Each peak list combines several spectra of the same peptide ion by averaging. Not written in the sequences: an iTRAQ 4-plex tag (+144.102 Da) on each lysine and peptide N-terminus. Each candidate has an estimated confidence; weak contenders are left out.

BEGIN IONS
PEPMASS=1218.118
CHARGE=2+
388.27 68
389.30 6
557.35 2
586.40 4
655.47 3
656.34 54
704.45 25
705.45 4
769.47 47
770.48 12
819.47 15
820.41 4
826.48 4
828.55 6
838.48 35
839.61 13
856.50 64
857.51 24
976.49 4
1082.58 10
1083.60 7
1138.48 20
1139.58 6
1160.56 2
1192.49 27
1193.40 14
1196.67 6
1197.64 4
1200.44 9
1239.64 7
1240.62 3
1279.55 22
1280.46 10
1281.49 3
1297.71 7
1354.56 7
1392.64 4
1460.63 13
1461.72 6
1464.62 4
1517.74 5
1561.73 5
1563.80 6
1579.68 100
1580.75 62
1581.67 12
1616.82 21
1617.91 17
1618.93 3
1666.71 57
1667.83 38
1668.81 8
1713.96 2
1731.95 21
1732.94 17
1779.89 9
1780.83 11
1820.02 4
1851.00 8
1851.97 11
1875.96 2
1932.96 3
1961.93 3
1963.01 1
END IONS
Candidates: {"IAQQALSPENTYGVDSGGDPK": "very strong, 99%"}
Chemical formula: C99[13C]6H167N27[15N]2O37
Calculated monoisotopic mass: 2434.2220 Da
Matched intensity: 89%
Bond coverage: 14 of 20
From protein: Presequence protease 1, chloroplastic/mitochondrial (PREP1, Q9LJL3)
Taxon: Arabidopsis thaliana
Identified fragments:
y2: 388.27
y6: 704.45
y7: 819.47
y10: 1138.48
y11: 1239.64
y14: 1579.68
y15: 1666.71
y16: 1779.89
y17: 1851.00
b5: 656.34
b6: 769.47
b7: 856.50
b9: 1082.58
b10: 1196.67
b11: 1297.71
b12: 1460.63
b13: 1517.74
b14: 1616.82
b15: 1731.95
b17: 1875.96
b18: 1932.96
y13-H2O: 1464.62
y14-H2O: 1561.73
y18-NH3: 1961.93
b7-H2O: 838.48
b11-H2O: 1279.55
b15-H2O: 1713.96
a4: 557.35
a7: 828.55
y2 iso1: 389.30
y6 iso1: 705.45
b6 iso1: 770.48
y7 iso1: 820.41
b7-H2O iso1: 839.61
b7 iso1: 857.51
b9 iso1: 1083.60
y10 iso1: 1139.58
b10 iso1: 1197.64
y11 iso1: 1240.62
b11-H2O iso1: 1280.46
b12 iso1: 1461.72
y14 iso1: 1580.75
b14 iso1: 1617.91
y15 iso1: 1667.83
b15 iso1: 1732.94
y16 iso1: 1780.83
y17 iso1: 1851.97
y18-NH3 iso1: 1963.01

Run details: Origin (species): Arabidopsis thaliana. Note that fragmentation was by CID. Fragment masses are of low resolution, good to about 0.5 m/z.